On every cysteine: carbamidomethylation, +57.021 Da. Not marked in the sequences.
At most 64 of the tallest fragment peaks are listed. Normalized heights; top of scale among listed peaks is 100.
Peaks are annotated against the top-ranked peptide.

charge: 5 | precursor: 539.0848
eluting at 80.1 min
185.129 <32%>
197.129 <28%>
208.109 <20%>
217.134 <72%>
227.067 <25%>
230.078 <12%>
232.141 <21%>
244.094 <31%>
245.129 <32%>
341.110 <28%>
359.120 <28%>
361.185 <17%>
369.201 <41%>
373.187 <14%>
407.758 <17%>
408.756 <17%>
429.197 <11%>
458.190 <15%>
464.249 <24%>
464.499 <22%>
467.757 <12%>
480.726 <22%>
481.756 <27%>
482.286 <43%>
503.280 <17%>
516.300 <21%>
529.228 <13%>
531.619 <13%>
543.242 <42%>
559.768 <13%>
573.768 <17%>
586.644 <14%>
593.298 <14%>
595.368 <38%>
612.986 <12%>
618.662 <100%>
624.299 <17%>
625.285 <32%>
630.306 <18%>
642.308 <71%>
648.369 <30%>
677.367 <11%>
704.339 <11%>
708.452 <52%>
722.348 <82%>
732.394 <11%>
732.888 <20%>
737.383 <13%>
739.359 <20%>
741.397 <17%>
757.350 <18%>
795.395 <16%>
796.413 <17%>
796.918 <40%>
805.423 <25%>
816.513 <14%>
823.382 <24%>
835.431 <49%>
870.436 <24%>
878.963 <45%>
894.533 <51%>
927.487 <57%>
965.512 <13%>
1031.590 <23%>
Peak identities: y2 +GR (232.141) | y3 +H (369.201) | y4 +L (482.286) | y5 +I (595.368) | y6 +L (708.452) | y7 +W (894.533) | y8 +H (1031.590) | y8++ (516.300) | y11++ +NAH (677.367) | y12++ +Q (741.397) | y13++ +Q (805.423) | y14++ +F (878.963) | y15++ +P (927.487) | y15+++ (618.662) | b2 +AI (185.129) | b4 +ED (429.197) | b5 +N (543.242) | b6 +V (642.308) | b7 +P (739.359) | b19+++ (737.383) | y12-NH3++ (732.888) | y13-NH3++ (796.918) | b6-H2O (624.299) | b6-NH3 (625.285) | internal VP (197.129) | internal PF-CO (217.134) | internal DN (230.078) | internal PF (245.129) | internal EDN-H2O (341.110) | internal EDN (359.120) | internal PFQ (373.187) | internal EDNV (458.190)
Interpretation: AIEDNVPVPFQQNAHHWLILHGR 0.99
PTMs: none
Chemical formula: C123H183N37O32
Calculated monoisotopic mass: 2690.3830 Da
Mass error: +1.7 ppm
Bond coverage: 17 of 22
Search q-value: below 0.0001
Protein: Endonuclease III (nth, A1B613)
Organism: Paracoccus denitrificans
Neutral mass: 2690.388 Da

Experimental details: The sample originates from Paracoccus denitrificans PD1222. The sample: strain: PD1222; material: cells; time: mid-exponential phase; extract: SDS lysate, tryptic peptides (SP3). enzyme=trypsin. Which instrument? Q Exactive.